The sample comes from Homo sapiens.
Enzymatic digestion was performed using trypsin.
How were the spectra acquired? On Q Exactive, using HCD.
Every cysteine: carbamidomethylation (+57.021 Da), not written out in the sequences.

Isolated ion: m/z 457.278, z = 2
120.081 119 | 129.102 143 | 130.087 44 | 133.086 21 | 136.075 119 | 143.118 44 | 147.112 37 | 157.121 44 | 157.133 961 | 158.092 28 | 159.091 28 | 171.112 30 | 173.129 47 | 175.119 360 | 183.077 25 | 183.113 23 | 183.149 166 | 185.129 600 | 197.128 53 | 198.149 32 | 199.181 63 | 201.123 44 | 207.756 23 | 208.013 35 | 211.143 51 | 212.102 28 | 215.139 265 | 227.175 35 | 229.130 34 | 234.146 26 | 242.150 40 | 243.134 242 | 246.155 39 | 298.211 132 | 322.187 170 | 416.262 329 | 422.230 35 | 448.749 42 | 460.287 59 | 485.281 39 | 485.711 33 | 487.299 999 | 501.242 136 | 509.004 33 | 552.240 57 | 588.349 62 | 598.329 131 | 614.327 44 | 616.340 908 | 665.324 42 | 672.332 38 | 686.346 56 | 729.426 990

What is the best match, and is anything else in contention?
ALLEAGLAR
Confidence in the match: confident, 99%

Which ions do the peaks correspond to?
internal GL-CO (143.12); a2 (157.13); y1-NH3 (158.09); internal GL (171.11); y1 (175.12); b2 (185.13); internal LL-CO (199.18); internal LE-CO (215.14); internal LL (227.18); y2-NH3 (229.13); internal AGL (242.15); internal LE (243.13); y2 (246.16); b3 (298.21); y4 (416.26); y5 (487.30); y6-H2O (598.33); y6 (616.34); y7 (729.43)

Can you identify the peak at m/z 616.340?
m/z 616.340, ion y6, the last 6 residues (EAGLAR), charge 1+.

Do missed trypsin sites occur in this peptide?
No missed sites.